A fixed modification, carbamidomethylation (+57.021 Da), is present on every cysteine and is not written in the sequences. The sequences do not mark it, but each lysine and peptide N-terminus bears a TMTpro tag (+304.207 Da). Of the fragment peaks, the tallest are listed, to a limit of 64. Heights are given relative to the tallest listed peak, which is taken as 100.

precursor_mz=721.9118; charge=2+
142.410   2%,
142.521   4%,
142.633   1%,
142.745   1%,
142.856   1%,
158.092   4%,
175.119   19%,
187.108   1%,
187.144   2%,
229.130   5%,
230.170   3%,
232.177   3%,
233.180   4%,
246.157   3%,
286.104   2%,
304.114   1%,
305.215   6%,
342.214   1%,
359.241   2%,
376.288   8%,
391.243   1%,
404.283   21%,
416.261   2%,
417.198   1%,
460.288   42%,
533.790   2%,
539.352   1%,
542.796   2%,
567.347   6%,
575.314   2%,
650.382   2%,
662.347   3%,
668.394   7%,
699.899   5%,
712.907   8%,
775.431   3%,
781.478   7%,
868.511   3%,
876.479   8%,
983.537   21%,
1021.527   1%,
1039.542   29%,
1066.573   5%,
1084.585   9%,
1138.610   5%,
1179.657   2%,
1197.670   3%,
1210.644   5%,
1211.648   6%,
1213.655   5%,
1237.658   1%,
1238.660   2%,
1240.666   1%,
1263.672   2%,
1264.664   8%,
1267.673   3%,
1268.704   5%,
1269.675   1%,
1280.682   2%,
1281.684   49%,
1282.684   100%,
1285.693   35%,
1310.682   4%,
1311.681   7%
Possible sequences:
1. VYTLSDTIAR (prob. 99%)
Mass error: -0.8 ppm
Bond coverage: 9 of 9
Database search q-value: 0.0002
From protein: Probable leucine--tRNA ligase, mitochondrial (Lars2, Q8VDC0)
Position in protein: 103-112
Stretches of unproven order: none
Ion assignments: y1-NH3 158.092, y1 175.119, y2-NH3 229.130, y2 246.157, int(SDT-H2O) 286.104, int(SDT) 304.114, cleaved tag 305.215, y3-NH3 342.214, y3 359.241, a1 376.288, b1 404.283, int(TLSD) 417.198, y4 460.288, a2 539.352, b2 567.347, y5 575.314, b3-H2O 650.382, y6 662.347, b3 668.394, parent-H2O²⁺ 712.907, y7 775.431, b4 781.478, b5 868.511, y8 876.479, b6 983.537, y9-H2O 1021.527, y9 1039.542, b7-H2O 1066.573, b7 1084.585, b8-H2O 1179.657, b8 1197.670, b9 1268.704

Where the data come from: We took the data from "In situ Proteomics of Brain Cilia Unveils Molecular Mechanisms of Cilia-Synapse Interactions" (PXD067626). Biological source: Mus musculus. Sample details: extract: streptavidin-enriched biotinylated proteins; fraction: fraction 6. For digestion, trypsin was used. Acquired with HCD fragmentation.